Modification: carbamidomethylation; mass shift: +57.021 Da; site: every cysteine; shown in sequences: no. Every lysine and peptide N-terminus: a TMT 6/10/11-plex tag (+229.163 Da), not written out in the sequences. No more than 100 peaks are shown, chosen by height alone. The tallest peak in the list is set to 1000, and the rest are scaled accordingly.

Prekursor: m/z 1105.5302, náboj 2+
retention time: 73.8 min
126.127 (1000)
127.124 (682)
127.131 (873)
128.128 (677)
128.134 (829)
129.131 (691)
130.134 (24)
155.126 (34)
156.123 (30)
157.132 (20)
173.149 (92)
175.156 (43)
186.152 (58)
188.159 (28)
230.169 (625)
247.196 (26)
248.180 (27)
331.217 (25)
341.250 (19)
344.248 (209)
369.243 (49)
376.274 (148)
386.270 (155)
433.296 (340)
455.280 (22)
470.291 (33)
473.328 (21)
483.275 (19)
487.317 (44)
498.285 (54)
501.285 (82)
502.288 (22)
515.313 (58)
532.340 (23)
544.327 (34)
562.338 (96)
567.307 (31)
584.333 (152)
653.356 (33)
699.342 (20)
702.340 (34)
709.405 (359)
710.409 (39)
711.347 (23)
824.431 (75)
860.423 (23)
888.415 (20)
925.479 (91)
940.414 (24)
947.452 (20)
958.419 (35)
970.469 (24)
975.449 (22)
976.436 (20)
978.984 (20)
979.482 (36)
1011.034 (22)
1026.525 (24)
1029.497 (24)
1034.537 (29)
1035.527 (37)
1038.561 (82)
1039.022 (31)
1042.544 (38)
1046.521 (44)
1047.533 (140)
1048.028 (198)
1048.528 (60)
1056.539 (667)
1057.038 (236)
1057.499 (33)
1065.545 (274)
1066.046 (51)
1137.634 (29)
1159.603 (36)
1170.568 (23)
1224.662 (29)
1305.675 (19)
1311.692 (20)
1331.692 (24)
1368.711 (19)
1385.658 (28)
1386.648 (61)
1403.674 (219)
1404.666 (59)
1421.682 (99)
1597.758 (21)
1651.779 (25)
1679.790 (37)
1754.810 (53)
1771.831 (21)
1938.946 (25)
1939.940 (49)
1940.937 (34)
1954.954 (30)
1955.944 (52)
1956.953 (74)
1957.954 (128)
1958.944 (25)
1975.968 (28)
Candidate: RES(ph)CGSSVLTDFEGK
P(correct): 98%
Competing matches: -
Mods: phosphorylation on S3 | Elemental formula: C84[13C]8H151N22[15N]2O34PS | Precursor error: -1.5 ppm | Share of listed intensity explained: 74% | Protein's organism: Homo sapiens | Order taken from the database: S3-C4
Identified fragments:
tag reporter	126.127
tag reporter	127.124
tag reporter	127.131
tag reporter	128.128
tag reporter	128.134
tag reporter	129.131
tag reporter	130.134
cleaved tag	230.169
y1	376.274
b1	386.270
y2	433.296
a2	487.317
b2-NH3	498.285
b2	515.313
y3-H2O	544.327
y3	562.338
b3-H3PO4	584.333
b11-H3PO4^2	702.340
y4	709.405
y4 isotope	710.409
y5	824.431
b6-H3PO4	888.415
y6	925.479
b7-H3PO4	975.449
y7	1038.561
parent-H3PO4^2	1056.539
parent-H3PO4^2 isotope	1057.038
y8	1137.634
y9	1224.662
y10	1311.692
y11	1368.711
b11-H3PO4	1403.674
b11-H3PO4 isotope	1404.666
y13-H3PO4	1597.758
b13-H3PO4	1679.790

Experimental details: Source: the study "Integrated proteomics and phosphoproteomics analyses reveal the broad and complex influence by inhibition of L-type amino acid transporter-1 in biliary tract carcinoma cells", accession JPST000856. The sample under study is from Homo sapiens. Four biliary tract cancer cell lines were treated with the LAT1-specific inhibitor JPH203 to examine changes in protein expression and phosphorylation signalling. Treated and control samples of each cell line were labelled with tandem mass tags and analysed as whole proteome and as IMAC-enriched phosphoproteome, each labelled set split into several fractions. Proteins were digested with trypsin. For these measurements the instrument was Q Exactive.